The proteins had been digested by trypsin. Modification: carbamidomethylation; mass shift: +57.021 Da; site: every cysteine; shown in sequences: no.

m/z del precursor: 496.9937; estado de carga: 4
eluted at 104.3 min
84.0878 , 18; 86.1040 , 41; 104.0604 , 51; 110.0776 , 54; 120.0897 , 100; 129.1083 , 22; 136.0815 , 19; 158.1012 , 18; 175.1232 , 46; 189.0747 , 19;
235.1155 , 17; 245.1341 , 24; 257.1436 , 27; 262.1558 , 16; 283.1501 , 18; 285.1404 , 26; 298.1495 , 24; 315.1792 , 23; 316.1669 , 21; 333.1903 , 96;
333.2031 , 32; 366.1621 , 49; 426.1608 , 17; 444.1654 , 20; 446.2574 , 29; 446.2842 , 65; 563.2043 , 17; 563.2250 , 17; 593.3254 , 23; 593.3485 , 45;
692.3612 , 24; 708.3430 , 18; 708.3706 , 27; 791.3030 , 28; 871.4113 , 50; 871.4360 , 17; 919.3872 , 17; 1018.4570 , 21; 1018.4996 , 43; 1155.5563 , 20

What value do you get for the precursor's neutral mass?
Multiplying (m/z − 1.00728) by 4 gives a neutral mass of 1983.946 Da.

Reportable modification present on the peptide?
No modifications to list.

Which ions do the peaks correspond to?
{"y1": 175.1232, "y2": 262.1558, "y3": 333.1903, "y4": 446.2842, "y5": 593.3485, "y6": 708.3706, "y7": 871.4360, "y8": 1018.4996, "y9": 1155.5563, "y11^2+": 692.3612, "b2": 189.0747, "y2-NH3": 245.1341, "y3-H2O": 315.1792, "y3-NH3": 316.1669, "PMH internal": 366.1621, "HFYD internal": 563.2250}

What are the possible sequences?
- MGSPTKPMHFYDFLASR	99%

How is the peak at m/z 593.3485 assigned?
Peak at m/z 593.3485, assigned y5: the last 5 residues (FLASR), charge 1+.

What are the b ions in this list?
b2.